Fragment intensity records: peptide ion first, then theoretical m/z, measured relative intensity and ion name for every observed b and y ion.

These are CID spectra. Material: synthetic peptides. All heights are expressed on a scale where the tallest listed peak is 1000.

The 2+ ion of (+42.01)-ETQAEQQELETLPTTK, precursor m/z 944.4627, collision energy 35
349.208 20 <y3>
401.167 50 <b3>
446.261 1000 <y4>
472.204 60 <b4>
559.345 130 <y5>
601.246 30 <b5>
660.393 180 <y6>
729.305 20 <b6>
744.383 10 <y13++>
789.435 130 <y7>
808.412 20 <y14++>
857.364 30 <b7>
858.936 150 <y15++>
902.519 80 <y8>
986.406 130 <b8>
1031.562 60 <y9>
1099.490 120 <b9>
1159.620 70 <y10>
1228.533 120 <b10>
1287.679 30 <y11>
1329.580 110 <b11>
1416.722 40 <y12>
1442.665 240 <b12>
1487.759 30 <y13>

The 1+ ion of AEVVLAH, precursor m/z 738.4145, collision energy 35
227.114 190 <y2>
300.155 170 <b3>
340.198 260 <y3>
399.224 200 <b4>
439.266 230 <y4>
512.308 460 <b5>
538.335 540 <y5>
583.345 1000 <b6>
667.377 40 <y6>

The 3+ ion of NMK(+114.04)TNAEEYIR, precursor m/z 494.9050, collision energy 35
175.119 40 <y1>
246.091 80 <b2>
288.203 40 <y2>
290.658 10 <y4++>
355.179 20 <y5++>
387.682 40 <b6++>
390.698 40 <y6++>
447.719 30 <y7++>
451.266 170 <y3>
452.203 110 <b7++>
488.229 60 <b3>
516.724 60 <b8++>
580.309 280 <y4>
589.276 20 <b4>
598.256 20 <b9++>
619.312 1000 <y9++>
684.832 50 <y10++>
703.319 70 <b5>
709.352 120 <y5>
774.356 20 <b6>
780.389 30 <y6>

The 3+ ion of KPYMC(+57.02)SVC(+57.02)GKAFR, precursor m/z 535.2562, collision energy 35
175.119 30 <y1>
226.155 40 <b2>
260.633 20 <b4++>
261.163 40 <y4++>
289.674 20 <y5++>
322.187 10 <y2>
369.689 50 <y6++>
384.164 10 <b6++>
389.218 40 <b3>
393.224 80 <y3>
419.224 40 <y7++>
433.699 30 <b7++>
462.740 40 <y8++>
513.714 220 <b8++>
520.259 120 <b4>
521.319 80 <y4>
542.225 40 <b9++>
578.341 100 <y5>
606.272 20 <b10++>
608.275 100 <y10++>
641.791 30 <b11++>
680.289 50 <b5>
689.807 180 <y11++>
715.325 30 <b12++>
738.372 1000 <y6>
767.321 40 <b6>
837.440 20 <y7>
866.390 30 <b7>
924.472 40 <y8>
1084.503 20 <y9>

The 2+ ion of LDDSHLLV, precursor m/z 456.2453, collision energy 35
229.118 306 <b2>
231.170 143 <y2>
341.164 143 <b6++>
342.190 41 <y6++>
344.254 61 <y3>
397.706 1000 <b7++>
431.177 20 <b4>
568.345 122 <y5>
681.320 265 <b6>
683.372 469 <y6>
794.404 979 <b7>
798.399 143 <y7>

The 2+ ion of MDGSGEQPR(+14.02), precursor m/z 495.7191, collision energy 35
189.135 40 <y1>
247.075 330 <b2>
286.187 850 <y2>
300.659 20 <y5++>
304.096 150 <b3>
344.175 20 <y6++>
372.685 350 <y7++>
391.128 240 <b4>
414.246 580 <y3>
430.199 230 <y8++>
448.150 60 <b5>
543.289 270 <y4>
577.192 150 <b6>
600.310 970 <y5>
687.342 430 <y6>
705.251 300 <b7>
744.363 1000 <y7>
802.304 10 <b8>
859.390 470 <y8>

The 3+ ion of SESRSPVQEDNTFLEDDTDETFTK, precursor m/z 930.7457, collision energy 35
313.163 20 <y5++>
372.188 20 <b7++>
395.229 90 <y3>
436.217 20 <b8++>
460.215 70 <b4>
478.714 40 <y8++>
496.277 150 <y4>
500.738 60 <b9++>
547.247 90 <b5>
558.252 80 <b10++>
600.749 10 <y10++>
615.273 90 <b11++>
625.319 80 <y5>
644.300 40 <b6>
657.291 300 <y11++>
665.797 430 <b12++>
730.825 640 <y12++>
739.331 580 <b13++>
740.346 230 <y6>
743.368 330 <b7>
781.349 130 <y13++>
795.873 830 <b14++>
838.370 120 <y14++>
841.394 200 <y7>
860.395 630 <b15++>
871.427 270 <b8>
895.884 200 <y15++>
917.908 310 <b16++>
956.421 280 <y8>
960.405 80 <y16++>
975.422 140 <b17++>
1000.469 160 <b9>
1024.434 160 <y17++>
1025.945 110 <b18++>
1071.448 790 <y9>
1083.459 150 <b19++>
1115.496 120 <b10>
1122.495 50 <y19++>
1147.980 120 <b20++>
1166.011 60 <y20++>
1198.504 200 <b21++>
1200.490 1000 <y10>
1229.539 100 <b11>
1244.062 20 <y21++>
1272.038 70 <b22++>
1287.578 30 <y22++>
1313.574 850 <y11>
1322.562 110 <b23++>
1330.587 110 <b12>
1460.643 240 <y12>
1477.655 80 <b13>
1561.690 20 <y13>
1590.740 20 <b14>
1790.760 20 <y15>
1919.803 10 <y16>

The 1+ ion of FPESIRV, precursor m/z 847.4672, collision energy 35
245.128 20 <b2>
274.187 20 <y2>
374.171 70 <b3>
387.271 80 <y3>
461.203 70 <b4>
474.303 980 <y4>
574.287 80 <b5>
603.346 180 <y5>
700.399 100 <y6>
730.388 1000 <b6>

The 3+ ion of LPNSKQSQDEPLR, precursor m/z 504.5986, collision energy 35
175.119 56 <y1>
193.132 34 <y3++>
211.144 101 <b2>
288.203 22 <y2>
315.166 45 <y5++>
325.187 22 <b3>
334.690 56 <b6++>
378.206 79 <b7++>
379.196 67 <y6++>
385.256 809 <y3>
412.219 34 <b4>
422.712 202 <y7++>
442.235 247 <b8++>
486.741 225 <y8++>
499.749 11 <b9++>
514.298 270 <y4>
540.314 45 <b5>
550.788 90 <y9++>
564.270 169 <b10++>
594.304 22 <y10++>
612.796 34 <b11++>
629.325 899 <y5>
651.326 595 <y11++>
668.373 180 <b6>
669.338 202 <b12++>
699.852 1000 <y12++>
755.405 56 <b7>
757.384 67 <y6>
844.416 67 <y7>
883.463 34 <b8>

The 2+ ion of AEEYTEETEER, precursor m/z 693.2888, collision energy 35
201.087 50 <b2>
304.162 180 <y2>
330.130 230 <b3>
396.672 30 <y6++>
433.204 270 <y3>
447.196 60 <y7++>
493.193 210 <b4>
528.728 50 <y8++>
534.252 490 <y4>
593.249 510 <y9++>
594.241 240 <b5>
657.770 200 <y10++>
663.294 720 <y5>
723.283 180 <b6>
792.337 670 <y6>
852.326 200 <b7>
893.385 1000 <y7>
953.373 200 <b8>
1056.448 680 <y8>
1082.416 130 <b9>
1185.491 470 <y9>
1211.459 150 <b10>

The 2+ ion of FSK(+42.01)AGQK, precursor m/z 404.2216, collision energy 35
147.113 100 <y1>
202.119 10 <y4++>
235.108 320 <b2>
238.629 20 <b4++>
275.171 80 <y2>
287.171 110 <y5++>
331.169 110 <b6++>
332.193 290 <y3>
476.250 140 <b4>
533.272 60 <b5>
573.336 1000 <y5>
660.367 540 <y6>
661.330 190 <b6>

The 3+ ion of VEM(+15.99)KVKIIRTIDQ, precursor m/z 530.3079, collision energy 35
229.118 70 <b2>
262.103 40 <y2>
366.210 50 <b6++>
375.187 20 <y3>
376.154 20 <b3>
422.752 80 <b7++>
429.756 50 <y7++>
476.235 30 <y4>
479.294 40 <b8++>
493.803 30 <y8++>
504.249 60 <b4>
543.338 10 <y9++>
557.344 30 <b9++>
603.317 50 <b5>
607.385 120 <y10++>
632.336 110 <y5>
664.410 190 <b11++>
680.903 520 <y11++>
721.924 1000 <b12++>
731.412 70 <b6>
745.420 350 <y6>
858.504 70 <y7>

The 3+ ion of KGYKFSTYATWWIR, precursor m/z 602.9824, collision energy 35
175.119 20 <y1>
237.645 20 <y3++>
288.203 70 <y2>
330.684 40 <y4++>
349.187 30 <b3>
381.208 50 <y5++>
406.719 20 <b7++>
416.727 30 <y6++>
474.282 440 <y3>
477.282 30 <b4>
488.250 70 <b8++>
498.259 40 <y7++>
523.769 50 <b9++>
548.782 10 <y8++>
574.293 70 <b10++>
592.298 290 <y9++>
624.350 30 <b5>
660.362 300 <y4>
665.833 10 <y10++>
667.332 90 <b11++>
711.382 40 <b6>
729.880 20 <y11++>
760.372 50 <b12++>
761.409 420 <y5>
811.412 30 <y12++>
812.430 120 <b7>
816.914 60 <b13++>
832.446 350 <y6>
839.922 1000 <y13++>
975.493 40 <b8>
995.510 60 <y7>
1046.531 50 <b9>
1147.578 20 <b10>
1183.589 10 <y9>

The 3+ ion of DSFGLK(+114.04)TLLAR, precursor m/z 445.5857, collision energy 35
175.119 110 <y1>
180.124 20 <y3++>
203.066 120 <b2>
236.666 40 <y4++>
246.156 230 <y2>
287.190 110 <y5++>
350.135 30 <b3>
359.240 1000 <y3>
381.693 130 <b6++>
407.156 110 <b4>
408.259 200 <y6++>
432.217 90 <b7++>
464.801 20 <y7++>
472.324 210 <y4>
488.759 450 <b8++>
493.311 320 <y8++>
520.240 170 <b5>
545.301 110 <b9++>
566.846 430 <y9++>
573.372 260 <y5>
580.819 30 <b10++>
610.362 50 <y10++>
762.378 60 <b6>
863.426 40 <b7>
976.510 20 <b8>